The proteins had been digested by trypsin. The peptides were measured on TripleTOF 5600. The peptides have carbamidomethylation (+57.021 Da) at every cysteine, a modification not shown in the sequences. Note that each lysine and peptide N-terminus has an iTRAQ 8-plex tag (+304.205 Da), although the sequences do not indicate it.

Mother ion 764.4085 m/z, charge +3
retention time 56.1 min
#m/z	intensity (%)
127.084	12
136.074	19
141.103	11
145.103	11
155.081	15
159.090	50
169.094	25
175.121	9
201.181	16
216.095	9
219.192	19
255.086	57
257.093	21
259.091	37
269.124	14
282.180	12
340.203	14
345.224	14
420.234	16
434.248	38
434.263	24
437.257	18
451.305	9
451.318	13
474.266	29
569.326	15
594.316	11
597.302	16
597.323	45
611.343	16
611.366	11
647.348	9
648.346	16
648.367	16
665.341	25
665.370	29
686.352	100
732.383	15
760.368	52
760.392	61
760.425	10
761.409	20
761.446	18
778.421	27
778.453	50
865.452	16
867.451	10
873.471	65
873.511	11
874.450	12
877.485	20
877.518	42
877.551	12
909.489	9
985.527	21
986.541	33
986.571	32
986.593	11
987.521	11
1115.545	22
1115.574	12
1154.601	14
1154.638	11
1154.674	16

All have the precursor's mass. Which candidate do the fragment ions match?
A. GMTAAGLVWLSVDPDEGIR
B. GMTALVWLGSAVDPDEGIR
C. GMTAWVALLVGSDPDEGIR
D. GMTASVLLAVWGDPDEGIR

The peptide is GMTALVWLGSAVDPDEGIR (B). For the b and y ions, the match counts are 7 for A, 9 for B, 6 for C and 6 for D.

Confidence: 99%
What each peak is: 159.090: immonium W, 175.121: y1, 345.224: y3, 474.266: y4, 594.316: b3, 647.348: b4-H2O, 665.370: b4, 686.352: y6, 760.425: b5-H2O, 778.453: b5, 877.518: b6, 1115.545: y11